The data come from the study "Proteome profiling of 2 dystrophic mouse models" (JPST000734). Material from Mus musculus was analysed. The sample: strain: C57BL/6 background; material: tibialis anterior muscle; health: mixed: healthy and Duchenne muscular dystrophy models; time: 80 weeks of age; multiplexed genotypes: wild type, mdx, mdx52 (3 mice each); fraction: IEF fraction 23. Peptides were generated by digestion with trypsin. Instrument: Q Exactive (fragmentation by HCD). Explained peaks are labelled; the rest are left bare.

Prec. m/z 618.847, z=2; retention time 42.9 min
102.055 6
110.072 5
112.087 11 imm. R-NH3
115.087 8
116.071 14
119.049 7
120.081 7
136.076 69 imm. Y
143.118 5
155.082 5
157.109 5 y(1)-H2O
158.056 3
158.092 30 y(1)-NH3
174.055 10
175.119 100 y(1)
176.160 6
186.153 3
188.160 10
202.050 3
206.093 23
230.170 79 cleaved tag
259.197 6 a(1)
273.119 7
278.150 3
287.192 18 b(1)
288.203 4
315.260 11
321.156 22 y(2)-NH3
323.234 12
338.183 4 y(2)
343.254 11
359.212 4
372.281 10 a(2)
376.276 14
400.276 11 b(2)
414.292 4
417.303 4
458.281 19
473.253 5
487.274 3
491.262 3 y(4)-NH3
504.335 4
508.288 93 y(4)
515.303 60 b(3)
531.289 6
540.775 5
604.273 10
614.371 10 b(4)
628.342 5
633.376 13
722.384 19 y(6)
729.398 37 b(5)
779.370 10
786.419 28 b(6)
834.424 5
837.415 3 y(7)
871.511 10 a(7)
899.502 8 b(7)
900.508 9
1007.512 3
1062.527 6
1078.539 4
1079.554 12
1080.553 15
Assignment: [TMT6plex]-GLDVDGIYR, near certain, 99%
Chemical formula: C52[13C]4H90N13[15N]O17
Calculated mass: 1235.6713 Da
Explained intensity: 66%
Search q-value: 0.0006
Precursor neutral mass: 1235.679 Da